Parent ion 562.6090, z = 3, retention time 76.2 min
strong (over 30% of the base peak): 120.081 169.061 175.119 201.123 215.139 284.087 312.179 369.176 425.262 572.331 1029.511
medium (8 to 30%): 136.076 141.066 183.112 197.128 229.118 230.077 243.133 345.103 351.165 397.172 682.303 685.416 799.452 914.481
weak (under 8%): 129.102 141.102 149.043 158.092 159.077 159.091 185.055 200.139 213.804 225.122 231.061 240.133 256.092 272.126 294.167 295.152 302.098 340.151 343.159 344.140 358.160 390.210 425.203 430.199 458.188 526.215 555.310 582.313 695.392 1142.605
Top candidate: EGDLELDDNLFLHR - 99%
Mods: none | Chemical formula: C73H112N20O26 | Calculated monoisotopic mass: 1684.8057 Da | Precursor mass error: -0.3 ppm | Share of listed intensity explained: 79% | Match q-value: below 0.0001 | Residues the ladder does not order: E1-D3, L4-E5
Ions assigned: y4 at 572.331; y1 at 175.119; y3 at 425.262; y2 at 312.179; internal LE-CO at 215.139; internal DL-CO at 201.123; y8 at 1029.511; b2-H2O at 169.061; imm F at 120.081; b3-H2O at 284.087; internal LE at 243.133; y5 at 685.416; internal DL at 229.118; y6 at 799.452; y7 at 914.481; internal DN at 230.077; internal DDN at 345.103; b4-H2O at 397.172; internal LE-H2O at 225.122; a2 at 159.077; internal DD at 231.061; b3 at 302.098; y9 at 1142.605; y1-NH3 at 158.092; internal LDDN at 458.188; internal DLE-H2O at 340.151; y2-NH3 at 295.152; y4-NH3 at 555.310; internal DNL at 343.159; y2-H2O at 294.167; b5-H2O at 526.215; internal DLE at 358.160

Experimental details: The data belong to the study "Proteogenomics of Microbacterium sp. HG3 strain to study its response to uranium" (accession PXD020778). Sampled organism(s): Microbacterium sp. Recorded for this sample: strain: HG3. Protease for the digest: trypsin. Source instrument: Q Exactive HF.